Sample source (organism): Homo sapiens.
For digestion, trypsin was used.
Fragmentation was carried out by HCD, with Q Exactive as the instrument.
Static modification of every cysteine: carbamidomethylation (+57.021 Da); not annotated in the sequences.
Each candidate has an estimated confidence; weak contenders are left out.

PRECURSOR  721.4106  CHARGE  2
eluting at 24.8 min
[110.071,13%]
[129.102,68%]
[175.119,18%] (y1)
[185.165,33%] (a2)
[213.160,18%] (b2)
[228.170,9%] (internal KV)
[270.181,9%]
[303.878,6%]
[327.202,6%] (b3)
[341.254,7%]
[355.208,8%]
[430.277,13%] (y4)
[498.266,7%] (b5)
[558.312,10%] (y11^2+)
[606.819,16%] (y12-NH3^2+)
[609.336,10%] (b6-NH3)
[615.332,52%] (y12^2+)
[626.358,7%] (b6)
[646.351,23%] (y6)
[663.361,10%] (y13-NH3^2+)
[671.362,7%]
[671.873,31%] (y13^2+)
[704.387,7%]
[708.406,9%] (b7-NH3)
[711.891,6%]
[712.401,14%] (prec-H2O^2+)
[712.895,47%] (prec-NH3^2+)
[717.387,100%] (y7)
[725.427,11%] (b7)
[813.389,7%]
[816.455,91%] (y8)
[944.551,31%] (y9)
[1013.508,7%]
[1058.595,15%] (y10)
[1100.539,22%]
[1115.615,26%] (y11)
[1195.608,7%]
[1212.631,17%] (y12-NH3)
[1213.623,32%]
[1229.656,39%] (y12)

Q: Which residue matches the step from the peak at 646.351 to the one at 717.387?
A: They sit 71.036 apart, and that matches alanine (A) (residue mass 71.037).

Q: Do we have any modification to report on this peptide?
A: None.

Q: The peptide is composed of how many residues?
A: 14 residues.

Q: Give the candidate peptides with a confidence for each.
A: VLNGNKVASEALAR [high, 99%]

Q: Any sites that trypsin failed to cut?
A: 1, namely after K6.